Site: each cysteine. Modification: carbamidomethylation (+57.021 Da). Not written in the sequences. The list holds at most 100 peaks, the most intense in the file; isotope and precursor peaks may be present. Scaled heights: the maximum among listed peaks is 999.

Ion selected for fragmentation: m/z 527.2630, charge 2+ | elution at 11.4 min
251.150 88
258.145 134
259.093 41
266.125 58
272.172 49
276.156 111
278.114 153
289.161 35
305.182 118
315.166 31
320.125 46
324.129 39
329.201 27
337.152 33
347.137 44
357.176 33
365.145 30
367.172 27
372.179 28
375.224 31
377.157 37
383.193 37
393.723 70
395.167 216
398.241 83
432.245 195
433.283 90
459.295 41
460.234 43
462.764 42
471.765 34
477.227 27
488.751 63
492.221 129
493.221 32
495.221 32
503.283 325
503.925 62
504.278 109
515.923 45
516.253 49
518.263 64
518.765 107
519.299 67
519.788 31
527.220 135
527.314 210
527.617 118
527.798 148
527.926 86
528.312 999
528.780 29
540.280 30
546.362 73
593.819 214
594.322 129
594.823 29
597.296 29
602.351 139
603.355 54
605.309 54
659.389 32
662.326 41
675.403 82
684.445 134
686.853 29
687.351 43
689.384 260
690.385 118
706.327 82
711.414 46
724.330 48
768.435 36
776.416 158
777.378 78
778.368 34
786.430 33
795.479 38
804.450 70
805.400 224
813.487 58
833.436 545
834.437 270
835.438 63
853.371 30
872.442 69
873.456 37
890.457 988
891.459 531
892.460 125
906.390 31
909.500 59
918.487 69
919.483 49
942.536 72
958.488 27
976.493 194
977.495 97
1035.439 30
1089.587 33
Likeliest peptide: YGGSSVAGVEK
Certainty: 99%
Error: -2.3 ppm
Explained intensity: 43%
Bond coverage: 9 of 10
Taxon: Myxococcus xanthus
Fragment ions:
m/z 276.156: y2
m/z 375.224: y3
m/z 432.245: y4
m/z 503.283: y5
m/z 602.351: y6
m/z 689.384: y7
m/z 776.416: y8
m/z 833.436: y9
m/z 890.457: y10
m/z 278.114: b3
m/z 365.145: b4
m/z 778.368: b9
m/z 258.145: y2-H2O
m/z 872.442: y10-H2O
m/z 347.137: b4-H2O
m/z 337.152: a4
m/z 518.263: p-H2O++
m/z 315.166: int(SVAG)
m/z 357.176: int(AGVE)
m/z 603.355: y6 iso1
m/z 690.385: y7 iso1
m/z 834.437: y9 iso1
m/z 835.438: y9 iso2
m/z 891.459: y10 iso1
m/z 892.460: y10 iso2
Another precursor seems to contribute: AHGEPLGDEEIKGTK, 3+, precursor 527.60. Ions: b3 266.125, y3 305.182, b4 395.167, b5 492.221, y5 546.362, b7 662.326, y6 675.403, y7 804.450, b9 906.390, y9 976.493, b10 1035.439

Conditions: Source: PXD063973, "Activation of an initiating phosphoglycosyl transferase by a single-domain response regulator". Sample organism: Myxococcus xanthus DK 1622. Recorded for this sample: strain: DK1622 background; material: cells. The protease used was trypsin. Which instrument and fragmentation? Orbitrap Exploris 480 and HCD.